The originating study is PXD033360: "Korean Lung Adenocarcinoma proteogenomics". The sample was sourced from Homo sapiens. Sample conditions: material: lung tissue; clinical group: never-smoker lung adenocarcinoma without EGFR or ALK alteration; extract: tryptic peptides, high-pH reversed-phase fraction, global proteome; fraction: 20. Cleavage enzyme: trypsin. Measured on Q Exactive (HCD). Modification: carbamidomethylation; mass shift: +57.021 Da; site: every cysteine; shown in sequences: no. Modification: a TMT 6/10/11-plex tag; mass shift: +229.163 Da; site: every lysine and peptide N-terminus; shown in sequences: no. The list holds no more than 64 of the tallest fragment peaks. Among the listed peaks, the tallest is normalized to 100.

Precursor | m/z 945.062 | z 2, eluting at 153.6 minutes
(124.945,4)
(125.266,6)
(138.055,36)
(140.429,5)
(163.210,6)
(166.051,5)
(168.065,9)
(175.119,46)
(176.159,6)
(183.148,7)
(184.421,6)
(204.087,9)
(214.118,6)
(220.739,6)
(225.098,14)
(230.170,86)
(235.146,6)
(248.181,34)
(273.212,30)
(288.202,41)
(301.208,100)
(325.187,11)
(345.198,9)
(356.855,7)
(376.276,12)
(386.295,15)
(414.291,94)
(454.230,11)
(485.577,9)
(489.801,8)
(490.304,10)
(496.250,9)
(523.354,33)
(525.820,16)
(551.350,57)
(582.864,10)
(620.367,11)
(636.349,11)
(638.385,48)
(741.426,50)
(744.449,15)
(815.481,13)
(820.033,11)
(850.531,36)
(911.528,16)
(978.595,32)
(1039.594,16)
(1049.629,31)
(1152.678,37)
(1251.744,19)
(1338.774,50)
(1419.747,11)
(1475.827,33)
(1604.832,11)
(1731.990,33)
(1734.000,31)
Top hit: ALHSVLQAVPLNELR
Probability: 99%
Competing matches: none
PTMs: only the fixed ones
Formula: C82[13C]4H146N23[15N]O23
Theoretical neutral mass: 1888.1097 Da
Matched intensity: 72%
Backbone bonds with an ion: 11 of 14
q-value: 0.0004
Source protein: 26S proteasome non-ATPase regulatory subunit 5 (PSMD5, Q16401)
Residues: 24-38
Order not shown by the fragments: P10-E13
Marked peaks: 175.12 -> y1, 225.10 -> internal HS, 230.17 -> intact tag, 273.21 -> a1, 288.20 -> y2, 301.21 -> b1, 325.19 -> internal PLN, 386.30 -> a2, 414.29 -> b2, 454.23 -> internal PLNE, 489.80 -> b7(2+), 490.30 -> b7(2+) iso1, 523.35 -> a3, 551.35 -> b3, 620.37 -> b4-18, 638.39 -> b4, 741.43 -> y6, 850.53 -> b6, 911.53 -> y8, 978.60 -> b7, 1039.59 -> y9, 1049.63 -> b8, 1152.68 -> y10, 1251.74 -> y11, 1338.77 -> y12, 1475.83 -> y13